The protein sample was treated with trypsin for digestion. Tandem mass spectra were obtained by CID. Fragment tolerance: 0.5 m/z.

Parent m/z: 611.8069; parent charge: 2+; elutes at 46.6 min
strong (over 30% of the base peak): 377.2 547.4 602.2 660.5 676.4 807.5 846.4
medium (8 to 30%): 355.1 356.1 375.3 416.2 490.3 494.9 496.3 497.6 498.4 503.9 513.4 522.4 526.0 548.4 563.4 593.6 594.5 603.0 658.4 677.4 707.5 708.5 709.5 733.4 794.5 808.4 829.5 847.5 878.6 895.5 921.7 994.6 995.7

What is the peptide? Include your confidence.
TDQAFIGISDR
Probability: 99%

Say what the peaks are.
  377.2 y3
  416.2 b4
  490.3 y4
  503.9 y9(2+)
  547.4 y5
  548.4 y5 M+1
  563.4 b5
  658.4 b6-H2O
  660.5 y6
  676.4 b6
  677.4 b6 M+1
  733.4 b7
  807.5 y7
  808.4 y7 M+1
  829.5 b8-NH3
  846.4 b8
  847.5 b8 M+1
  878.6 y8

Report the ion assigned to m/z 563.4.
At m/z 563.4 the ion is b5, which denotes the first 5 residues (TDQAF), charge 1+.

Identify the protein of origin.
TldD protein (SAMN02745229_00647, A0A1M5TXM7, Butyrivibrio fibrisolvens), residues 203 to 213.